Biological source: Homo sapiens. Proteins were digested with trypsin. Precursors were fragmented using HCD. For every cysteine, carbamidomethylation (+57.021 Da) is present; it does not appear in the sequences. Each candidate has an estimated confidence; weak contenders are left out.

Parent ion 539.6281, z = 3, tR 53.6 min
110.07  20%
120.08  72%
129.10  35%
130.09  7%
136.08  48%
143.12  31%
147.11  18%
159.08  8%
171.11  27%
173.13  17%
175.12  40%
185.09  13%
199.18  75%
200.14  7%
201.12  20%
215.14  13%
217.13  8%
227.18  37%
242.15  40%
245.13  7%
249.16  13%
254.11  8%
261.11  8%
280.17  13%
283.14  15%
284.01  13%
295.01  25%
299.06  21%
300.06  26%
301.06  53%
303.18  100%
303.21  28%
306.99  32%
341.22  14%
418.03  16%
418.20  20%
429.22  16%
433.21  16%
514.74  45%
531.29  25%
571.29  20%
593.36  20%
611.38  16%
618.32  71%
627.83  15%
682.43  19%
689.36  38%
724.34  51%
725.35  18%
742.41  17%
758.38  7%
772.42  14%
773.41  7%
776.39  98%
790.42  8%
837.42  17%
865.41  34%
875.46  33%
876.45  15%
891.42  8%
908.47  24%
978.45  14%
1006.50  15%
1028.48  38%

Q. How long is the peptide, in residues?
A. The peptide is 15 residues long.

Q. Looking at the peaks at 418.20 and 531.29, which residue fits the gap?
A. Between the peaks lies a gap of 113.09, matching leucine or isoleucine (L/I), for which the residue mass is 113.08.

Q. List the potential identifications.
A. {"ILSPSIMVSASIDQR": "99%"}

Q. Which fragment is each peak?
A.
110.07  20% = unassigned
120.08  72% = unassigned
129.10  35% = unassigned
130.09  7% = unassigned
136.08  48% = unassigned
143.12  31% = unassigned
147.11  18% = unassigned
159.08  8% = unassigned
171.11  27% = unassigned
173.13  17% = unassigned
175.12  40% = y1
185.09  13% = unassigned
199.18  75% = a2
200.14  7% = unassigned
201.12  20% = unassigned
215.14  13% = unassigned
217.13  8% = unassigned
227.18  37% = b2
242.15  40% = unassigned
245.13  7% = unassigned
249.16  13% = unassigned
254.11  8% = unassigned
261.11  8% = unassigned
280.17  13% = unassigned
283.14  15% = unassigned
284.01  13% = unassigned
295.01  25% = unassigned
299.06  21% = unassigned
300.06  26% = unassigned
301.06  53% = unassigned
303.18  100% = y2
303.21  28% = unassigned
306.99  32% = unassigned
341.22  14% = unassigned
418.03  16% = unassigned
418.20  20% = y3
429.22  16% = internal PSIM
433.21  16% = unassigned
514.74  45% = unassigned
531.29  25% = y4
571.29  20% = unassigned
593.36  20% = b6-H2O
611.38  16% = b6
618.32  71% = y5
627.83  15% = unassigned
682.43  19% = unassigned
689.36  38% = y6
724.34  51% = unassigned
725.35  18% = unassigned
742.41  17% = b7
758.38  7% = y7-H2O
772.42  14% = unassigned
773.41  7% = unassigned
776.39  98% = y7
790.42  8% = unassigned
837.42  17% = unassigned
865.41  34% = unassigned
875.46  33% = y8
876.45  15% = unassigned
891.42  8% = unassigned
908.47  24% = unassigned
978.45  14% = unassigned
1006.50  15% = y9
1028.48  38% = unassigned

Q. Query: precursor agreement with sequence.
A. The calculated m/z is 539.6274, so the error is +1.3 ppm.